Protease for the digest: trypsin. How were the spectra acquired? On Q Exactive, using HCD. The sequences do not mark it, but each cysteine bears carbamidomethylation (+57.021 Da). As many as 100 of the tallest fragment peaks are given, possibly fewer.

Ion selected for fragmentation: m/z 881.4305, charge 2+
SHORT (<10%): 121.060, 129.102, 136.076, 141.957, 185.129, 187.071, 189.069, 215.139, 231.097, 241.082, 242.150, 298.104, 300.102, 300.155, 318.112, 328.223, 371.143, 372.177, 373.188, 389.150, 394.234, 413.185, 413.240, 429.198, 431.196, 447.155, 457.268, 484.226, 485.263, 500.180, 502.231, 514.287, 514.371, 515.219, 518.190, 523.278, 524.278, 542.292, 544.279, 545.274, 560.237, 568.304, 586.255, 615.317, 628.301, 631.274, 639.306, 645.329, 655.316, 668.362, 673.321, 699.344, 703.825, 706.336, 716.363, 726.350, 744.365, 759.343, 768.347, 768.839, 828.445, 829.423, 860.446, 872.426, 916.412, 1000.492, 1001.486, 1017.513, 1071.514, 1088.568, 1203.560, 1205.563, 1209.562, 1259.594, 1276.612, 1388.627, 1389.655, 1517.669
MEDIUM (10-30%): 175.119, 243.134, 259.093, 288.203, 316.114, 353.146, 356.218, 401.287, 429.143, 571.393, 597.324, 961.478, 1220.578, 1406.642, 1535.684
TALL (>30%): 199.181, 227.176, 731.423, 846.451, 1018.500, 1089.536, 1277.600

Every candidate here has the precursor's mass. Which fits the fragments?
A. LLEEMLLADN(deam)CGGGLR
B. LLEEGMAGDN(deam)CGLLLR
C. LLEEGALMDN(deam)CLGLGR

LLEEGMAGDN(deam)CGLLLR, choice B. Per candidate, the matched b and y ions number 11 for A, 24 for B and 12 for C.

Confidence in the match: 0.99
Peaks accounted for: 175.119 y1 | 187.071 int EG | 189.069 int GM | 199.181 a2 | 215.139 int LE-CO | 227.176 b2 | 231.097 int EE-CO | 241.082 int EE-H2O | 243.134 int LE | 259.093 int EE | 288.203 y2 | 298.104 int EEG-H2O | 300.102 int EGM-H2O | 316.114 int EEG | 318.112 int EGM | 328.223 a3 | 356.218 b3 | 372.177 int LEE | 389.150 int EGMA | 401.287 y3 | 429.198 int LEEG | 447.155 int EEGM | 457.268 a4 | 485.263 b4 | 514.371 y4 | 524.278 b5-H2O | 545.274 y10++ | 571.393 y5 | 639.306 y12++ | 645.329 a6 | 655.316 b6-H2O | 673.321 b6 | 703.825 y13++ | 716.363 a7 | 726.350 b7-H2O | 731.423 y6 | 744.365 b7 | 759.343 y14-H2O++ | 768.347 y14++ | 829.423 y7-NH3 | 846.451 y7 | 872.426 prec-H2O++ | 916.412 b9 | 961.478 y8 | 1000.492 y9-H2O | 1018.500 y9 | 1089.536 y10 | 1203.560 y11-NH3 | 1220.578 y11 | 1259.594 y12-H2O | 1277.600 y12 | 1388.627 y13-H2O | 1406.642 y13 | 1517.669 y14-H2O | 1535.684 y14